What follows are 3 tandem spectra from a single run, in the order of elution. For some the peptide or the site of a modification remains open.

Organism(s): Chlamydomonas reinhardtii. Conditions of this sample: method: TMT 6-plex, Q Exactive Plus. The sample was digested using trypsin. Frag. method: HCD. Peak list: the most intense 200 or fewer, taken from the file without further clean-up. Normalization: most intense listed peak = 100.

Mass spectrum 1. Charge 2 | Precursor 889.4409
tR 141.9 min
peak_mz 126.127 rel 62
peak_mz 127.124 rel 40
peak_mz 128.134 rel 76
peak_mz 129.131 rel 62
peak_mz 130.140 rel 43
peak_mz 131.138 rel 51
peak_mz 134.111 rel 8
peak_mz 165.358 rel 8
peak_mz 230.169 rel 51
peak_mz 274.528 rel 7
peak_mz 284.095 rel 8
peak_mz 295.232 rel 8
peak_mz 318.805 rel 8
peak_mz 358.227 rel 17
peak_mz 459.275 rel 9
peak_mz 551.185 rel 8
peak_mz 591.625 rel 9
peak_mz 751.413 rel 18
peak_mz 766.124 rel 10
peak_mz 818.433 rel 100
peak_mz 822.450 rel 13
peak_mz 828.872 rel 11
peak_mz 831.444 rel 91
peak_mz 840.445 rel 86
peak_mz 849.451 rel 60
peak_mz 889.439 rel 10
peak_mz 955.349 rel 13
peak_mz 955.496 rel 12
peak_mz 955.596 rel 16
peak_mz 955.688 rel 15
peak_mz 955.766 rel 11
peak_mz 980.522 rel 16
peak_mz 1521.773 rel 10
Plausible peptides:
1) [TMT6plex]-QTS[Phospho]TASAAGSSSGK[TMT6plex], 65%
2) [TMT6plex]-QTST[Phospho]ASAAGSSSGK[TMT6plex], 25%
Too few site-determining ions to place the modification firmly.
Fragment ions under the best match:
126.127 → tag reporter
127.124 → tag reporter
128.134 → tag reporter
129.131 → tag reporter
130.140 → tag reporter
131.138 → tag reporter
230.169 → tag ion
358.227 → b_1
459.275 → b_2
751.413 → y_6
822.450 → y_7
840.445 → prec-H3PO4²⁺
889.439 → prec²⁺
980.522 → y_9

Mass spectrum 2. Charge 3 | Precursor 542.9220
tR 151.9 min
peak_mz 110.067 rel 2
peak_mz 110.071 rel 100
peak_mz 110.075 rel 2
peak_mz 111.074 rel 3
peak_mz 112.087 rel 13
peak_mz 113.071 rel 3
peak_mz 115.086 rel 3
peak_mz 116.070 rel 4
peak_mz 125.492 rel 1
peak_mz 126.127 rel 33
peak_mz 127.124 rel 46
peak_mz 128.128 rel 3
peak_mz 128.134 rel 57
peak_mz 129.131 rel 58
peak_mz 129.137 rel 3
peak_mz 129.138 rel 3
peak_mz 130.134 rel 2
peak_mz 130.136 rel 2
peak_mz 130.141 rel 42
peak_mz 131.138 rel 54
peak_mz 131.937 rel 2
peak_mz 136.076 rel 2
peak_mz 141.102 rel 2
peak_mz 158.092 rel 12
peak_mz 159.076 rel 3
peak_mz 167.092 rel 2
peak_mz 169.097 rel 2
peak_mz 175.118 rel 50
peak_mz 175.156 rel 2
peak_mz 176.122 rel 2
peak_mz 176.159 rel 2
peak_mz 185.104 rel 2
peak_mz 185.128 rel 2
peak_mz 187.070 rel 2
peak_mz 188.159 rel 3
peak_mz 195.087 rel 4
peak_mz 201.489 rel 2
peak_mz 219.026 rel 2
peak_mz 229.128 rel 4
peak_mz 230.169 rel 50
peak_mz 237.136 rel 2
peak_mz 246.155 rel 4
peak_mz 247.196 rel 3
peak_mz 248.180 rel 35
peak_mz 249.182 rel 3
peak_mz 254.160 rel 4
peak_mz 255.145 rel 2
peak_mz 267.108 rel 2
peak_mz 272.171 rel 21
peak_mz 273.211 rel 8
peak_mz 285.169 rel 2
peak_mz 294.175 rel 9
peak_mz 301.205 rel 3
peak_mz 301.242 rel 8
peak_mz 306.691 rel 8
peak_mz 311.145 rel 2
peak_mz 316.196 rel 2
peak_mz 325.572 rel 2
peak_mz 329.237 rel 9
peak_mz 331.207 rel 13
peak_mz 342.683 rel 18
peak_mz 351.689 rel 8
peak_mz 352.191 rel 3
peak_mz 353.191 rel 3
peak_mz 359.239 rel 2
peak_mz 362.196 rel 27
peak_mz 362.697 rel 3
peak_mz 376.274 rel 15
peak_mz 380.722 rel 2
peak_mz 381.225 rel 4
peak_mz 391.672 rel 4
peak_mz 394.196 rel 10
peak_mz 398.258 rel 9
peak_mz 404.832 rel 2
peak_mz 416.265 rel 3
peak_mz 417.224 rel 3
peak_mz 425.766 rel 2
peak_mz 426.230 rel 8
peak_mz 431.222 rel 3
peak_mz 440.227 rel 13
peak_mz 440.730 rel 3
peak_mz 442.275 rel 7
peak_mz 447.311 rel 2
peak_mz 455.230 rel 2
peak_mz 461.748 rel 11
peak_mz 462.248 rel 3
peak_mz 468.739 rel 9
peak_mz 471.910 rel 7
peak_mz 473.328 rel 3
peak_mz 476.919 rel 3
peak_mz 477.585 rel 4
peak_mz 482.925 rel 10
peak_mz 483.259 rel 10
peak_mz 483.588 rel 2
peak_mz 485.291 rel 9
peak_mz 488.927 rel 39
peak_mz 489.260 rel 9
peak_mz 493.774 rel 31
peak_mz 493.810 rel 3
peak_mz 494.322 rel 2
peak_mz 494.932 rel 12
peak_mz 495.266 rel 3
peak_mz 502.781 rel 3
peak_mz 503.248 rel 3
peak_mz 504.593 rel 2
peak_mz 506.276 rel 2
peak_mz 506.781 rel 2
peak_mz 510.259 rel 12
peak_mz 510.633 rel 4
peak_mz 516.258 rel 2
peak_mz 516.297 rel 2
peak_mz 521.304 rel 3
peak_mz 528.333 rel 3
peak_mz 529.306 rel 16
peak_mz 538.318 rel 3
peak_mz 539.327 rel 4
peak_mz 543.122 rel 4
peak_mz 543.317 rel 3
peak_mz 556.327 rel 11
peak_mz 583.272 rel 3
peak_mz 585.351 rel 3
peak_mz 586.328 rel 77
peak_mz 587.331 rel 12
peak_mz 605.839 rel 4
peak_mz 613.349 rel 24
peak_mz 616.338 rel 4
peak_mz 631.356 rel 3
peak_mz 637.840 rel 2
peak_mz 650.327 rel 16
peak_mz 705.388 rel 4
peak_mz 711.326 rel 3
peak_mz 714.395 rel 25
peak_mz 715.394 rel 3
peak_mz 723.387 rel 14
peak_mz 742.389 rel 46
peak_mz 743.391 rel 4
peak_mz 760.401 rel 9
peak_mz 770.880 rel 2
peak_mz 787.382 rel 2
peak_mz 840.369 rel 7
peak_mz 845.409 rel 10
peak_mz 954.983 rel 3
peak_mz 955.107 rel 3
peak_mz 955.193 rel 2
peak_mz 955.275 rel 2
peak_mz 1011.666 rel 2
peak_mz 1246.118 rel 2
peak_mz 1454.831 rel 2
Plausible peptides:
1) [TMT6plex]-VSS[Phospho]AGEHGSM[Oxidation]LAR, 75%
2) [TMT6plex]-VS[Phospho]SAGEHGSM[Oxidation]LAR, 25%
Too few site-determining ions to place the modification firmly.
Fragment ions under the best match:
110.071 → immonium H
111.074 → immonium H+i
112.087 → immonium R-NH3
126.127 → tag reporter
127.124 → tag reporter
128.128 → tag reporter
128.134 → tag reporter
129.131 → tag reporter
129.137 → tag reporter
129.138 → tag reporter
130.134 → tag reporter
130.136 → tag reporter
130.141 → tag reporter
131.138 → tag reporter
158.092 → y_1-NH3
175.118 → y_1
176.122 → y_1+i
229.128 → y_2-NH3
230.169 → tag ion
246.155 → y_2
301.242 → a_1
329.237 → b_1
359.239 → y_3
362.196 → y_7-CH4SO²⁺
362.697 → y_7-CH4SO²⁺+i
394.196 → y_7²⁺
398.258 → b_2-H2O
416.265 → b_2
440.227 → b_7-H3PO4²⁺
440.730 → b_7-H3PO4²⁺+i
442.275 → y_4-CH4SO
468.739 → b_8-H3PO4²⁺
485.291 → b_3-H3PO4
506.276 → y_4
510.259 → prec-H3PO4³⁺
529.306 → y_5-CH4SO
556.327 → b_4-H3PO4
583.272 → b_3
586.328 → y_6-CH4SO
587.331 → y_6-CH4SO+i
613.349 → b_5-H3PO4
650.327 → y_6
711.326 → b_5
723.387 → y_7-CH4SO
742.389 → b_6-H3PO4
743.391 → b_6-H3PO4+i
787.382 → y_7
840.369 → b_6

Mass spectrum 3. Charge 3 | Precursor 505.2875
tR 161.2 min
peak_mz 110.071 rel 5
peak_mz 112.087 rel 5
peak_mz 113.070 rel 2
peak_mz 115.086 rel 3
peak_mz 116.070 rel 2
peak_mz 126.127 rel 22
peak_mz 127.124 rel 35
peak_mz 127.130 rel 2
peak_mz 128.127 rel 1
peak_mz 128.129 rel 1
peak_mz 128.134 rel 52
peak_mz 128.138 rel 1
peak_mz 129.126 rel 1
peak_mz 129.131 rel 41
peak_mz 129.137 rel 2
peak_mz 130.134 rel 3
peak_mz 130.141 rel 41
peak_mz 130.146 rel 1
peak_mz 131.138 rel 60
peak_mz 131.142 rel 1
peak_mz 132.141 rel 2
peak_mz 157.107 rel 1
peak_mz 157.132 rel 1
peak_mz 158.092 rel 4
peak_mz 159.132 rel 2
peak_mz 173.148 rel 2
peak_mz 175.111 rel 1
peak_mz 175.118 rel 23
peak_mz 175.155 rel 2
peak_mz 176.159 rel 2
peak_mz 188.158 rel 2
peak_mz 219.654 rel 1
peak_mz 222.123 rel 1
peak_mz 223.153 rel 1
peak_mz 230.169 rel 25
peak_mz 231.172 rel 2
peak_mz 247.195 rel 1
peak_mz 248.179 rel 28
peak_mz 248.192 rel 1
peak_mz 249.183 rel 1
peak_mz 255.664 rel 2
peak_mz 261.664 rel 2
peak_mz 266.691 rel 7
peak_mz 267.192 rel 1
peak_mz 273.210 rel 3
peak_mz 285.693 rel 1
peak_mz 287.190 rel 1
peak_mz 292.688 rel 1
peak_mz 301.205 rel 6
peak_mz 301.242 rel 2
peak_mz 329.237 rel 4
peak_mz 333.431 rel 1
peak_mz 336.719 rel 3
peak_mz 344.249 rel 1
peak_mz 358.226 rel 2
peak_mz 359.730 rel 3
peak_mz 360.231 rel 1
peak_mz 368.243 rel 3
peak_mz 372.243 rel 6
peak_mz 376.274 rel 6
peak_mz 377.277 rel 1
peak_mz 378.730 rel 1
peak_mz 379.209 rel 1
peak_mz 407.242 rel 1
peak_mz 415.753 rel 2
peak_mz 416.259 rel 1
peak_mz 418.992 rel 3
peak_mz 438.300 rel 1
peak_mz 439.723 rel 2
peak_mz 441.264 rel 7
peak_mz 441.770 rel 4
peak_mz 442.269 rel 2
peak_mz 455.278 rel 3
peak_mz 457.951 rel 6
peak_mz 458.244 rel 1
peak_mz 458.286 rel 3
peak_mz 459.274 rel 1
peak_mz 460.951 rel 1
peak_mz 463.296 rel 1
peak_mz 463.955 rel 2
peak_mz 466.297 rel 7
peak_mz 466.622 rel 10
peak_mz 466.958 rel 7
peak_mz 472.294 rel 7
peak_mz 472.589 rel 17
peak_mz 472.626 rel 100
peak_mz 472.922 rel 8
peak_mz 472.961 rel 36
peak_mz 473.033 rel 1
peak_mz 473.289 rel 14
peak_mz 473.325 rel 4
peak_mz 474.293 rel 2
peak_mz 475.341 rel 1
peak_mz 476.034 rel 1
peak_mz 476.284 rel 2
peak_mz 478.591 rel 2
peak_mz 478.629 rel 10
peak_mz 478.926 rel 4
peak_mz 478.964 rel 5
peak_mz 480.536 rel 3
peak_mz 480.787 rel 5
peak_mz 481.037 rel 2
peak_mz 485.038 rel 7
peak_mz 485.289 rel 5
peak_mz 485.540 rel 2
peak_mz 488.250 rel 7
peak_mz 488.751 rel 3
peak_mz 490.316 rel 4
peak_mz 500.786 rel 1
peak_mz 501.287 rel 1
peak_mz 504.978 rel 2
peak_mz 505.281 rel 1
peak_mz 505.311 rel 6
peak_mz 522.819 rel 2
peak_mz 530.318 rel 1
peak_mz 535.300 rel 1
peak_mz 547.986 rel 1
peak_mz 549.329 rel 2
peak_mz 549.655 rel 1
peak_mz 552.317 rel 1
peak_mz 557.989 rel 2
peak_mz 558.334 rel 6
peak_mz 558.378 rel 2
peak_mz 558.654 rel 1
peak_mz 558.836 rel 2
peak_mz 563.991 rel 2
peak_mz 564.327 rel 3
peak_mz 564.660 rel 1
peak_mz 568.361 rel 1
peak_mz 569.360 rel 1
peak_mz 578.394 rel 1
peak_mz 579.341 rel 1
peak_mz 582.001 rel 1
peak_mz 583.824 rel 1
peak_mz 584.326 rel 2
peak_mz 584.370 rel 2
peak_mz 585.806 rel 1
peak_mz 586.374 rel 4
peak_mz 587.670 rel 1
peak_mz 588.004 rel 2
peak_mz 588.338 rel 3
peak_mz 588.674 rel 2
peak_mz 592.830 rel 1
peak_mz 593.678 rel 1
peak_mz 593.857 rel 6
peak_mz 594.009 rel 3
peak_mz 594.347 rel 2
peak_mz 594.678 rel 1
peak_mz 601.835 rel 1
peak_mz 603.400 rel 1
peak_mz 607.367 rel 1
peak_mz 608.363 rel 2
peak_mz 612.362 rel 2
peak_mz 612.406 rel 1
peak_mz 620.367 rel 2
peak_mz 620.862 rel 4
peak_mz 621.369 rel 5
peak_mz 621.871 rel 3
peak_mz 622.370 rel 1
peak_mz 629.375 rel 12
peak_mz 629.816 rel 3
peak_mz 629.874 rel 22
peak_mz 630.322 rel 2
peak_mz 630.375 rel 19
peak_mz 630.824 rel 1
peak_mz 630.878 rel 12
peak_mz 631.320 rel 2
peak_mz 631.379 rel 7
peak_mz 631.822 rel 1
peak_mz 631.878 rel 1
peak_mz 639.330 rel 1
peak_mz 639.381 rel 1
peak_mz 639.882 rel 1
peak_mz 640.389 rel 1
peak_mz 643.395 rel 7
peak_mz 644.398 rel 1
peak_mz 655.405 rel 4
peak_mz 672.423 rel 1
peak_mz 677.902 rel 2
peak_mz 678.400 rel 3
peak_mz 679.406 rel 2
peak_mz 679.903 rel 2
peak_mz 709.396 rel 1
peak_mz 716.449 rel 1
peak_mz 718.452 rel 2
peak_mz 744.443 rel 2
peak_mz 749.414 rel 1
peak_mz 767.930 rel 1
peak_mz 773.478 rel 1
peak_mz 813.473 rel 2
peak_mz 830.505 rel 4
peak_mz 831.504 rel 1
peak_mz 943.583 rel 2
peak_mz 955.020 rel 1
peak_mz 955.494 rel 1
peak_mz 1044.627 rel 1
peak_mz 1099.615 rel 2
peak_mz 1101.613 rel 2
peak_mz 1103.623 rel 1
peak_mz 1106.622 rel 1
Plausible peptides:
1) [TMT6plex]-AATLGTAS[Phospho]K[TMT6plex]R, 98%
Formula: C56[13C]8H115N16[15N]2O21P | Error: -1.6 ppm
Fragment ions:
112.087 → immonium R-NH3
126.127 → tag reporter
127.124 → tag reporter
127.130 → tag reporter
128.127 → tag reporter
128.129 → tag reporter
128.134 → tag reporter
128.138 → tag reporter
129.126 → tag reporter
129.131 → tag reporter
129.137 → tag reporter
130.134 → tag reporter
130.141 → tag reporter
130.146 → tag reporter
131.138 → tag reporter
131.142 → tag reporter
132.141 → tag reporter+i
157.107 → y_1-H2O
158.092 → y_1-NH3
175.118 → y_1
230.169 → tag ion
231.172 → tag ion+i
266.691 → y_2²⁺
267.192 → y_2²⁺+i
273.210 → a_1
301.205 → b_1
336.719 → y_4-H3PO4²⁺
344.249 → a_2
372.243 → b_2
415.753 → y_6-H3PO4²⁺
416.259 → y_6-H3PO4²⁺+i
455.278 → b_3-H2O
472.294 → y_7-H3PO4²⁺
472.626 → prec-H3PO4³⁺
472.961 → prec-H3PO4³⁺+i
473.289 → b_3
474.293 → b_3+i
522.819 → y_8-H3PO4²⁺
558.334 → y_9-H3PO4²⁺
558.378 → a_4
558.836 → y_9-H3PO4²⁺+i
568.361 → b_4-H2O
586.374 → b_4
643.395 → b_5
644.398 → b_5+i
716.449 → a_6
744.443 → b_6
773.478 → y_5-H3PO4
830.505 → y_6-H3PO4
831.504 → y_6-H3PO4+i
943.583 → y_7-H3PO4
1044.627 → y_8-H3PO4